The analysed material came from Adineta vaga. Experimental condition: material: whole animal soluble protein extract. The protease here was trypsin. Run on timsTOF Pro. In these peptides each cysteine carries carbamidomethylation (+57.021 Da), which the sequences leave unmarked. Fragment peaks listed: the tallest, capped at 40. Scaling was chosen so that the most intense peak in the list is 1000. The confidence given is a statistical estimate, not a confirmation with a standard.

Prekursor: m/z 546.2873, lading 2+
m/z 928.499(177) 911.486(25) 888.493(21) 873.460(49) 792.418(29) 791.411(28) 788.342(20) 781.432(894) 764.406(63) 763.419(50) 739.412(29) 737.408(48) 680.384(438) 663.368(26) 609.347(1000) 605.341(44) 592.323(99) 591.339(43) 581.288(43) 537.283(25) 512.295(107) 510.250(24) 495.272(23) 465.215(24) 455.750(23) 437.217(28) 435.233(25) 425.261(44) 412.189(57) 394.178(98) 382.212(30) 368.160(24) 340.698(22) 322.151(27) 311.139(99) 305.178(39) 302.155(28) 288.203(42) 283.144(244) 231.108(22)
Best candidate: YFTAPSHIR 99%
Molecular formula: C51H74N14O13
Calculated mass: 1090.5560 Da
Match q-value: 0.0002
Precursor neutral mass: 1090.560 Da
Marked peaks: {"y5": 609.347, "y7": 781.432, "y6": 680.384, "a2": 283.144, "y8": 928.499, "y4": 512.295, "b2": 311.139, "y5-17": 592.323, "b3-18": 394.178, "y7-17": 764.406, "b3": 412.189, "y7-18": 763.419, "y3": 425.261, "y5-18": 591.339, "y2": 288.203, "y5^2": 305.178, "y7-18^2": 382.212, "int. PSH": 322.151, "parent-18^2": 537.283, "int. PSHI": 435.233, "b4-18": 465.215, "y8-18^2": 455.750, "y4-17": 495.272, "y6^2": 340.698}